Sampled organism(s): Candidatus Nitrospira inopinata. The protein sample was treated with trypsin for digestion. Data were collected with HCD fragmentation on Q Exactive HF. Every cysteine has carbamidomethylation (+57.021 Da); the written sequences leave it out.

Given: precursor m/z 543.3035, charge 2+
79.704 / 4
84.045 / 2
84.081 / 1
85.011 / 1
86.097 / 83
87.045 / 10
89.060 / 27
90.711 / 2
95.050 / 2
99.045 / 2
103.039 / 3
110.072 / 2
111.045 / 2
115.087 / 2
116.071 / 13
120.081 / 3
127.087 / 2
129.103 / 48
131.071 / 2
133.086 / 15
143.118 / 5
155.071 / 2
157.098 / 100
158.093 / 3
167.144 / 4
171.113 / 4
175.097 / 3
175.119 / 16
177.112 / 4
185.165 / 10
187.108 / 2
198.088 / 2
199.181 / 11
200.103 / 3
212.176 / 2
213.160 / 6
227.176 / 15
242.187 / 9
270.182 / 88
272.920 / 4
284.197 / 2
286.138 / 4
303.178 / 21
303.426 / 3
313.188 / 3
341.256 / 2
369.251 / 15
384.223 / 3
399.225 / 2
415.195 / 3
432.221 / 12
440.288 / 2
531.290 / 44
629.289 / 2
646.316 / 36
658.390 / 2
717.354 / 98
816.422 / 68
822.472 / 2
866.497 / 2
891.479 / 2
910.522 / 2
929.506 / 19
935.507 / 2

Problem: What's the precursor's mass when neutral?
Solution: Using (m/z − 1.00728) × 2, the mass is 1084.592 Da.

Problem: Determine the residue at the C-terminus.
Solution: R, that is, arginine.

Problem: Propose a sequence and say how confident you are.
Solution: [Carbamyl]-LLVADVEGAR
Reliability: 90%
Alternative assignments: none found

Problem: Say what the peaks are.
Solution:
175.12,y1
303.18,y3
432.22,y4
531.29,y5
646.32,y6
717.35,y7
816.42,y8
929.51,y9
157.10,b1
270.18,b2
369.25,b3
440.29,b4
158.09,y1-NH3
415.20,y4-NH3
629.29,y6-NH3
129.10,a1
242.19,a2
341.26,a3
143.12,int VA-CO
171.11,int VA
185.17,int LV-CO
213.16,int LV
284.20,int LVA
286.14,int VAD
399.23,int LVAD
84.05,E-H2O immonium
86.10,L/I immonium

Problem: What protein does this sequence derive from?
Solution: ACT domain-containing protein (NITINOP_2055, A0A0S4KRD6), residues 48 to 57.

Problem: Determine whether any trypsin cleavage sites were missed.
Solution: None present.

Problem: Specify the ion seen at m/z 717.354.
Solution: Peak at m/z 717.354, assigned y7: the last 7 residues (ADVEGAR), charge 1+.